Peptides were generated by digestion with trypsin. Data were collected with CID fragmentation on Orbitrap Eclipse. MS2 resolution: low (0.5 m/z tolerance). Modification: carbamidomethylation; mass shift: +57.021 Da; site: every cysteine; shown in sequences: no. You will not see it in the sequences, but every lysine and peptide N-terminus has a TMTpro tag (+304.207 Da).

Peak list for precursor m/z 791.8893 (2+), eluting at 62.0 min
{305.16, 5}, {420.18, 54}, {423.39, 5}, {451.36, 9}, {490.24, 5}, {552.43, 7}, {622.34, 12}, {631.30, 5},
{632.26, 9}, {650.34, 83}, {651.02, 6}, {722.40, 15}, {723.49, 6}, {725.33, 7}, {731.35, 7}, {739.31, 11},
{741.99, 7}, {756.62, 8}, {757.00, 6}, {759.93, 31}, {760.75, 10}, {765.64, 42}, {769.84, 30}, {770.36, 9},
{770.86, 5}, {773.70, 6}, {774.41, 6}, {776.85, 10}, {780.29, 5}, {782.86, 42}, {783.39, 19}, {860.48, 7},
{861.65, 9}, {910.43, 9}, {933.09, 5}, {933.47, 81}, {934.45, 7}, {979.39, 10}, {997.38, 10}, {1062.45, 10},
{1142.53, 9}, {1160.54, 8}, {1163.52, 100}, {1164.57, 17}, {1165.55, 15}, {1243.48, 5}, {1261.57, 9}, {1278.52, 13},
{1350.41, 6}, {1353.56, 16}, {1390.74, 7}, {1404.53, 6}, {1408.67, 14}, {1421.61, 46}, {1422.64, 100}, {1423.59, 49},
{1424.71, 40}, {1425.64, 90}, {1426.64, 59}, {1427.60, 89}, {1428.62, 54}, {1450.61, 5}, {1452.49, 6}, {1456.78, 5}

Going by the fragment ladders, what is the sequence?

Neutral precursor mass: 1581.764 Da, from m/z 791.8893 at charge 2+.

The y-ion series, read from the C-terminus, with a start of 19.018 (water plus a proton):
y? 423.39: +404.37 = a gap, not read here
y? 933.47: +510.08 = a gap, not read here
y? 1062.45: +128.98 = E
y? 1163.52: +101.07 = T
The gap from the last y ion to the whole peptide (MH+) is 419.25, which corresponds to D with the terminal +304.21

b ladder, starting at 1.007 for a proton, read from the N-terminus:
b1 420.18: +419.17 = D with the terminal +304.21
b3 650.34: +230.16 = perhaps D + D, or E + T, or M + V (order unknown)
b5 910.43: +260.09 = perhaps E + M, or F + L/I, or L/I + M(+15.99), or P + Y (order unknown)
b6 997.38: +86.95 = S
b7 1160.54: +163.16 = Y
b8 1261.57: +101.03 = T
b9 1408.67: +147.10 = F
MH+ less water exceeds the last b ion by 156.09, corresponding to R

Reading, N- to C-terminus: DTE{260.09}SYTFR (unresolved stretches are given as masses).

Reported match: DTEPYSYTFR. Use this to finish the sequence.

Gap 260.09 -> PY (260.116)
The peptide's calculated mass is 1581.764 Da.

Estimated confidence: almost certain
Annotated peaks: y3 at 423.39 | y7 at 933.47 | y8 at 1062.45 | y9 at 1163.52 | b1 at 420.18 | b3 at 650.34 | b5 at 910.43 | b6 at 997.38 | b7 at 1160.54 | b8 at 1261.57 | b9 at 1408.67 | y2-17 at 305.16 | b3-18 at 632.26 | b6-18 at 979.39 | b7-18 at 1142.53 | b8-18 at 1243.48 | b9-18 at 1390.74 | a3 at 622.34 | prec-18^2 at 782.86 | y7+i at 934.45 | y9+i at 1164.57